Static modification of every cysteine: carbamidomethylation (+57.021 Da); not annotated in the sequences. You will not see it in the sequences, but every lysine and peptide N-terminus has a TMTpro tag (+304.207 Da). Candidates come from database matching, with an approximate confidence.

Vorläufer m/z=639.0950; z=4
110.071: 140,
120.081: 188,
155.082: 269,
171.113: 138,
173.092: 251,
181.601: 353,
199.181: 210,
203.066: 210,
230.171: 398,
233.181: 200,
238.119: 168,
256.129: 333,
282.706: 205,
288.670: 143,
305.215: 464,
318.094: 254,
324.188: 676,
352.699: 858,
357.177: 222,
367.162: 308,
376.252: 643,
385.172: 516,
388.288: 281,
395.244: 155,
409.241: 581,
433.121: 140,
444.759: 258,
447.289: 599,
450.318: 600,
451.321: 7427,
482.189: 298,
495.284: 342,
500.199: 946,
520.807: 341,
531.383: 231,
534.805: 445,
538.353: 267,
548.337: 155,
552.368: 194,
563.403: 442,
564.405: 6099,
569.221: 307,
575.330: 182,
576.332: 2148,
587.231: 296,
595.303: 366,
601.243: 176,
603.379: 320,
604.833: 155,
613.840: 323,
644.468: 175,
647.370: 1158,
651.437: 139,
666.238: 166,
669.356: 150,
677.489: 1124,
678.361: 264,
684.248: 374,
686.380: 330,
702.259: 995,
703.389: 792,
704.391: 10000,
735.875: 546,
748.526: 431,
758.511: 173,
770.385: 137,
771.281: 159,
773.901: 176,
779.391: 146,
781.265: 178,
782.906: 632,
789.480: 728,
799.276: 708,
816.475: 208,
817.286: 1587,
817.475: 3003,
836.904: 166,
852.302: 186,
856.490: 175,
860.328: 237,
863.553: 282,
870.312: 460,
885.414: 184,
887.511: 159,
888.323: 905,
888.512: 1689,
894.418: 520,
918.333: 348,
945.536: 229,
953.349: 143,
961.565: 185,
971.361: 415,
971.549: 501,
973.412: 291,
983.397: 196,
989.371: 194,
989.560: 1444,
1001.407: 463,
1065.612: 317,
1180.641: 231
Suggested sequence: AAEAGIATPGTEDSDDALLK (high)
Mods: only the fixed ones
Chemical formula: C97[13C]14H183N23[15N]4O40
Error: +1.7 ppm
Protein: 26S proteasome non-ATPase regulatory subunit 4 (Psmd4, O35226)
Residues: 243-262
Precursor neutral mass: 2552.351 Da
Cleavage: one end was not made by the enzyme
Order not fixed by the main ion series: P9-E12, S14-D15
Assigned peaks:
  155.082 PG internal
  171.113 GI internal
  173.092 AT internal
  203.066 DS internal
  238.119 TPG-H2O internal
  256.129 TPG internal
  282.706 y2++
  305.215 whole tag
  318.094 DSD internal
  357.177 TPGT internal
  376.252 b1
  385.172 PGTE internal
  433.121 DSDD internal
  447.289 b2
  451.321 y1
  500.199 PGTED internal
  548.337 a3
  564.405 y2
  576.332 b3
  587.231 PGTEDS internal
  647.370 b4
  677.489 y3
  686.380 b5-H2O
  704.391 b5
  748.526 y4
  773.901 y12-H2O++
  782.906 y12++
  789.480 a6
  817.475 b6
  863.553 y5
  888.512 b7
  961.565 a8
  971.549 b8-H2O
  989.560 b8
  1065.612 y7
  1180.641 y8

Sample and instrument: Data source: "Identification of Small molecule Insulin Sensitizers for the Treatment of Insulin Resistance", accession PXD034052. The sample originates from Mus musculus. The study develops a luminescence-based high-throughput assay for GLUT4 translocation and identifies a small-molecule insulin sensitizer that acts through Unc119 proteins, independently of PPAR. Proteomics samples were TMTpro 16-plex labelled, pooled and fractionated, so each run holds a mix of conditions. The sample: multiplex: pooled TMTpro-16plex channels of mixed experimental conditions. Digestion was done with trypsin. Acquisition: HCD on Orbitrap Eclipse.